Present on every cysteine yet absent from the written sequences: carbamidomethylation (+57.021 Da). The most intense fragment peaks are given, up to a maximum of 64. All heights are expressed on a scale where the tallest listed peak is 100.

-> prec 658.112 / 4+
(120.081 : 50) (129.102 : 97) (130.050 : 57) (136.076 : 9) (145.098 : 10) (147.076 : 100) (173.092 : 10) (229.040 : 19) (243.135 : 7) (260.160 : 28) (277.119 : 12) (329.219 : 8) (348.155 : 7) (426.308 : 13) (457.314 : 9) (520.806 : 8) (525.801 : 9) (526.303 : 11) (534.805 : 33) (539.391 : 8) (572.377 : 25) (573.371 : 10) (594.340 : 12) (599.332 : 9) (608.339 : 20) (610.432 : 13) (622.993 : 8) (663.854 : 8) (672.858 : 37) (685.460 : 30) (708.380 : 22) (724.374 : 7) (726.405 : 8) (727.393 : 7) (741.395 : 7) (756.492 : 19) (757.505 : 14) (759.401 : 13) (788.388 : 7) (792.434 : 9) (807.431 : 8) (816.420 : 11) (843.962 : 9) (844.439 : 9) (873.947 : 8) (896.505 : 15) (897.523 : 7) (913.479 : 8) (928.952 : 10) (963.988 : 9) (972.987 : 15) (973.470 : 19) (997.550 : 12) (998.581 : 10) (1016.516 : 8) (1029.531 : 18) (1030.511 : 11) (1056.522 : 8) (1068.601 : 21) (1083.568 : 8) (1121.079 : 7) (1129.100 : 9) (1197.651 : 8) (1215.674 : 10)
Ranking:
* KTVKGPDGLTAFEATDNQAIKALLQ	99%
Modified residues: none | Formula: C116H193N31O38 | Calculated monoisotopic mass: 2628.4123 Da | Matched intensity: 65% | Bond coverage: 16 of 24 | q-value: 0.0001 | Source protein: Myotrophin (MTPN, P58546) | Protein positions: 94-118 | Measured neutral mass: 2628.419 Da
Peak labels:
147.076  y1
260.160  y2
572.377  y5
685.460  y6
756.492  y7
329.219  b3
457.314  b4
726.405  b7
896.505  b9
997.550  b10
1068.601  b11
534.805  b11^2
1215.674  b12
608.339  b12^2
672.858  b13^2
708.380  b14^2
816.420  b16^2
972.987  b19^2
1029.531  b20^2
1129.100  b22^2
130.050  y1-NH3
243.135  y2-NH3
525.801  b11-H2O^2
1197.651  b12-H2O
599.332  b12-H2O^2
663.854  b13-H2O^2
928.952  b18-NH3^2
963.988  b19-H2O^2
145.098  internal TA-CO
173.092  internal TA
277.119  internal FE
348.155  internal AFE
426.308  internal IKAL
120.081  immonium F
526.303  b11-H2O^2 isotope

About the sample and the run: Sample organism: Homo sapiens. Conditions of this sample: material: frontal cortex; clinical group: Alzheimer's disease. Proteins were cut into peptides with Lys-N. Fragmentation by HCD; spectra measured on Orbitrap Eclipse.